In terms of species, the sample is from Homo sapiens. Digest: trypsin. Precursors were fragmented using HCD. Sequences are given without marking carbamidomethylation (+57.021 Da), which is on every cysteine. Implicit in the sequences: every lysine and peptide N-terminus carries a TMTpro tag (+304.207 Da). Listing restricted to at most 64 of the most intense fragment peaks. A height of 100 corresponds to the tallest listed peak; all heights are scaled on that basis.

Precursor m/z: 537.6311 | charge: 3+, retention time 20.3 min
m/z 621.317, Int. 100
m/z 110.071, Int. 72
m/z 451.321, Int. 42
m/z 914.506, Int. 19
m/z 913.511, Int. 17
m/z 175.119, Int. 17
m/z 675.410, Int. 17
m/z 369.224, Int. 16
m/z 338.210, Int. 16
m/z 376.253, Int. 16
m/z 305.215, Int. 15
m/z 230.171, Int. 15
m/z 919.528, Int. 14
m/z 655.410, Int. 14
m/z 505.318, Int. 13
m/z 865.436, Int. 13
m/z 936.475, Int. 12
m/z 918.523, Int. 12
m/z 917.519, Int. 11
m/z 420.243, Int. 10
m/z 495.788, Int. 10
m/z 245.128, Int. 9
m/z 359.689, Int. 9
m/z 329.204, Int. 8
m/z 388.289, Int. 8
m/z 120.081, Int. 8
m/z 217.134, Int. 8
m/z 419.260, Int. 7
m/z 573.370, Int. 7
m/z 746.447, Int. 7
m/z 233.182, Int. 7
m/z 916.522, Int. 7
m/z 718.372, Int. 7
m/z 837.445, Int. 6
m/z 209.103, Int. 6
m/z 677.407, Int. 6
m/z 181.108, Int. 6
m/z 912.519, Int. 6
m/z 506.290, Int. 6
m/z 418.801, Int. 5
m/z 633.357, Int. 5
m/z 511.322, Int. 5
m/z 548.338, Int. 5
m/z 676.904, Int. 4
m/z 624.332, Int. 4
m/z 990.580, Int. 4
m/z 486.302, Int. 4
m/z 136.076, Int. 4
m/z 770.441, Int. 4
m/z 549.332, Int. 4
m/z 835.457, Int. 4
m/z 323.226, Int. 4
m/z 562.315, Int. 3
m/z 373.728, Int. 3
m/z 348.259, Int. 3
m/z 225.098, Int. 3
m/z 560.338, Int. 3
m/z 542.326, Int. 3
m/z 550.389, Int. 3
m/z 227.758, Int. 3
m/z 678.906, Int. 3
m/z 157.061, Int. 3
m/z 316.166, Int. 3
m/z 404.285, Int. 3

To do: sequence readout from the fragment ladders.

For precursor m/z 537.6311 and charge 3+: neutral mass 1609.871 Da.

y series | from C-terminus | start H2O + H+ (19.018):
y1 451.321: +432.303 = K(+304.21)
y3 675.410: +224.089 = possibly H + S
y4 746.447: +71.037 = A
y6 990.580: +244.133 = possibly F + P, or L/I + M
Going from the last y ion to the whole peptide (MH+): 620.30 = residues not identified by this step

b series, N-terminal end first, starting from the mass of a proton (1.007):
b1 419.260: +418.253 = N with the terminal +304.21
b2 506.290: +87.030 = S
b3 621.317: +115.027 = D
b4 718.372: +97.055 = P
b5 865.436: +147.064 = F
b6 936.475: +71.039 = A
The gap from the last b ion to the whole peptide (MH+, less water) is 656.39, which corresponds to residues not identified by this step

From these steps alone: NSDPFA{224.089}K.

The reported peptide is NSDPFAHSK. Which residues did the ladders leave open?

224.089: HS, 224.091 by calculation
Total: 1609.871 Da calculated, 1609.871 Da from the precursor.

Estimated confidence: secure
Matched peaks: 110.071 is H immonium, 120.081 is F immonium, 181.108 is int AH-CO, 209.103 is int AH, 217.134 is int PF-CO, 225.098 is int HS, 245.128 is int PF, 305.215 is tag ion, 316.166 is int PFA, 329.204 is y3-H2O²⁺, 338.210 is y3²⁺, 373.728 is y4²⁺, 419.260 is b1, 451.321 is y1, 495.788 is y6²⁺, 506.290 is b2, 621.317 is b3, 675.410 is y3, 718.372 is b4, 746.447 is y4, 837.445 is a5, 865.436 is b5, 936.475 is b6, 990.580 is y6